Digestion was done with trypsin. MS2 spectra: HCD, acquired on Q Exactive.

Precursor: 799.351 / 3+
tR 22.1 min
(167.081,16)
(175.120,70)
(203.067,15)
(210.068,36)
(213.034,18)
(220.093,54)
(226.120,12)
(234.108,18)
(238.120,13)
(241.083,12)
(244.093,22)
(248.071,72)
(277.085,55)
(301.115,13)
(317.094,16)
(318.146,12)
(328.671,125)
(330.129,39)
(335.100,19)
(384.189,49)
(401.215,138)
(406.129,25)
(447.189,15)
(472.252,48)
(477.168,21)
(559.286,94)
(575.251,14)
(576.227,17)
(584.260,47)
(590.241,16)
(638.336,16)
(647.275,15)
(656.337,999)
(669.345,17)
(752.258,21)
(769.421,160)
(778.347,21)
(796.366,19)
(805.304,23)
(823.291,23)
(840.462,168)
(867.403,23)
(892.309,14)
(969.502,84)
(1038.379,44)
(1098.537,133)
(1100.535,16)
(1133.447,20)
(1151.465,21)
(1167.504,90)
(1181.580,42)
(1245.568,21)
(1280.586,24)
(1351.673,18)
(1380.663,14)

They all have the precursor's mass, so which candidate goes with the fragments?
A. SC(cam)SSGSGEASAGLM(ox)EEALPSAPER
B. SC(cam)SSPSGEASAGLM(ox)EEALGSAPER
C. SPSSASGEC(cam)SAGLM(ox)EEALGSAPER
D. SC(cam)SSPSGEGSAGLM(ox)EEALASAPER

Best fit: A

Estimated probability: 99%
Peak assignments: y1 175.120 | b2 248.071 | int M(ox)E 277.085 | b3-H2O 317.094 | y6++ 328.671 | int EEA 330.129 | b3 335.100 | y3-NH3 384.189 | y3 401.215 | int M(ox)EE 406.129 | int GLM(ox)E 447.189 | y4 472.252 | int M(ox)EEA 477.168 | y5 559.286 | y6-H2O 638.336 | y6 656.337 | b8 752.258 | y7 769.421 | b9 823.291 | y8 840.462 | b10-H2O 892.309 | y9 969.502 | b12 1038.379 | y10 1098.537 | b13-H2O 1133.447 | b13 1151.465 | y11-CH4SO 1181.580 | y11 1245.568